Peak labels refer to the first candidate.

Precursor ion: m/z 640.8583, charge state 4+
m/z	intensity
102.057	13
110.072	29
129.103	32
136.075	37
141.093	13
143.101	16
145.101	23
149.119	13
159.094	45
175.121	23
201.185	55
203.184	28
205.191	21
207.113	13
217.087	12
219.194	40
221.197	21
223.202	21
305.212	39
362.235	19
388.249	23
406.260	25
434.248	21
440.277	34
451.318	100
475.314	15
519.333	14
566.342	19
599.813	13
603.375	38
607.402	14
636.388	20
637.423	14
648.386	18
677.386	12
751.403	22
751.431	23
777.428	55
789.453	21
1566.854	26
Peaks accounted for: y1 +K(itraq8) (451.318), b1 +(itraq8)-T (406.260), b3 +IE (648.386), b4 +E (777.428), whole tag (305.212)
Interpretation: (itraq8)-TIEELEK(itraq8)DMLNGQK(itraq8)
ID confidence: 90%
Formula: C90[13C]21H190N27[15N]3O35S; Explained intensity: 23%; Bond coverage: 4 of 13; Source protein: Glycerol-3-phosphate dehydrogenase [NAD(+)] (GPD1L, A0ABI7WYZ4); Residues: 285-298; Protein's organism: Felis catus; Precursor neutral mass: 2559.404 Da; Order not fixed by the main ion series: I2-E3, L5-Q13

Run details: Sample source (organism): Felis catus. Sample details: time: 7 days post-infection. Digestion was done with trypsin. Instrument of acquisition: TripleTOF 5600.